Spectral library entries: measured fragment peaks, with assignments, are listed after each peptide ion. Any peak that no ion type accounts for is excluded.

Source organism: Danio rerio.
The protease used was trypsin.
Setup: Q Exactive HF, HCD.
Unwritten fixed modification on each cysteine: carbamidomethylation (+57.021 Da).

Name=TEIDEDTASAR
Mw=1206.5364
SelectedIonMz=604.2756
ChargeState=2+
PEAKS
977.449  86 = y9+
864.369  71 = y8+
749.337  30 = y7+
620.296  24 = y6+
505.273  29 = y5+
231.097  100 = b2+
203.102  56 = a2+
END
Estimated confidence: 99%